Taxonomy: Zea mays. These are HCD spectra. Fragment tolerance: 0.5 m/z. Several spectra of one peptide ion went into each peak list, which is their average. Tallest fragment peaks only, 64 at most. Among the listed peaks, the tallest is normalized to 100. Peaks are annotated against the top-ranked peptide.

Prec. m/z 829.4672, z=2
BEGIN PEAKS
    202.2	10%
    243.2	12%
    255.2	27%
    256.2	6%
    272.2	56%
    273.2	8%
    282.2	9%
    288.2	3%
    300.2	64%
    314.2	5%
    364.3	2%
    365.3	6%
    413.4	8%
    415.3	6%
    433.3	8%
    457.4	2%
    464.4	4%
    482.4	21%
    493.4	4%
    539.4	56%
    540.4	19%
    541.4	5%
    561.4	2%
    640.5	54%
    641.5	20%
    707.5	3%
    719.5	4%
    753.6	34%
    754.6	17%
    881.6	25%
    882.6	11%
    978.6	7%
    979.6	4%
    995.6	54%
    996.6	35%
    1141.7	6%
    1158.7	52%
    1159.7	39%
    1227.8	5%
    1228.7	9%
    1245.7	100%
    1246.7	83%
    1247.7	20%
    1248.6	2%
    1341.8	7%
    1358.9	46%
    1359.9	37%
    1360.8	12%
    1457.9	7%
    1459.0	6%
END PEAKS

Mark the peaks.
255.2 is y2-NH3, 272.2 is y2 or a3, 282.2 is b3-H2O, 300.2 is b3, 413.4 is b4, 464.4 is y4-H2O, 482.4 is y4 or b5-H2O, 539.4 is y5, 540.4 is y5+i, 640.5 is y6, 641.5 is y6+i, 753.6 is y7, 754.6 is y7+i, 881.6 is y8, 882.6 is y8+i, 978.6 is y9-NH3, 979.6 is y9-NH3+i, 995.6 is y9, 996.6 is y9+i, 1141.7 is y10-NH3, 1158.7 is y10, 1159.7 is y10+i, 1227.8 is y11-H2O, 1228.7 is y11-NH3, 1245.7 is y11, 1246.7 is y11+i, 1341.8 is y12-NH3, 1358.9 is y12, 1359.9 is y12+i, 1457.9 is y13, 1459.0 is y13+i

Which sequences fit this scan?
SLVLSYNQLTGPIPR (near certain, 99%)

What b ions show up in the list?
b3 and b4.

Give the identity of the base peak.
That peak, m/z 1245.7, is y11: the last 11 residues (SYNQLTGPIPR), charge 1+.

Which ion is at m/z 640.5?
The ion y6 accounts for m/z 640.5: the last 6 residues (TGPIPR), charge 1+.

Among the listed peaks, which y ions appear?
y5, y6, y7, y8, y9, y10, y11, y12 and y13.